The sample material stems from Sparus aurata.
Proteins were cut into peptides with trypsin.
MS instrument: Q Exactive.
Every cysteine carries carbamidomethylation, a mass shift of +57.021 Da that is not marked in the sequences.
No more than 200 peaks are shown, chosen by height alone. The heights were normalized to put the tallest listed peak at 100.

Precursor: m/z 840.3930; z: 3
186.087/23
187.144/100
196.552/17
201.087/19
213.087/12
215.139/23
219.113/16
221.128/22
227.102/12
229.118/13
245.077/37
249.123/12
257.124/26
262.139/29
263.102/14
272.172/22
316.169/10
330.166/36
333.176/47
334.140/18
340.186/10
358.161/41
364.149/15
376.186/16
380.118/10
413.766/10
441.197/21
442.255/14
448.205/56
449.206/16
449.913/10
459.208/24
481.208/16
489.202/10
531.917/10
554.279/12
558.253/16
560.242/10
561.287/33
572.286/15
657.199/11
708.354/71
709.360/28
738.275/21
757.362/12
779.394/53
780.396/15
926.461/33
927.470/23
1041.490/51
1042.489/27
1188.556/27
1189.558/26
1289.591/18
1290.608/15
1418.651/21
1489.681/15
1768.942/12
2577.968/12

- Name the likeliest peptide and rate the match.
  1) TLDELMAAGQAETFDFAFIDADK (confidence 0.99)

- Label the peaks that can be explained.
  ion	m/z
y2	262.139
y3	333.176
y4	448.205
y5	561.287
y6	708.354
y7	779.394
y8	926.461
y9	1041.490
y10	1188.556
y11	1289.591
y12	1418.651
y13	1489.681
b2	215.139
b3	330.166
b4	459.208
b5	572.286
b4-H2O	441.197
b5-H2O	554.279
a2	187.144
int. GQ	186.087
int. AE	201.087
int. FA	219.113
int. TF-CO	221.128
int. LD	229.118
int. DE	245.077
int. TF	249.123
int. AGQ	257.124
int. FD	263.102
int. LMA	316.169
int. DFA	334.140
int. LDE	358.161
int. TFD	364.149
int. FID	376.186
int. AETF	449.206
int. FDFA	481.208
int. DELM	489.202
y6 M+1	709.360
y7 M+1	780.396
y8 M+1	927.470
y9 M+1	1042.489
y10 M+1	1189.558

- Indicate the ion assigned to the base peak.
  Ion a2 is the peak at m/z 187.144: the first 2 residues (TL), charge 1+, minus CO.

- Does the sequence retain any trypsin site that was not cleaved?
  Zero missed sites.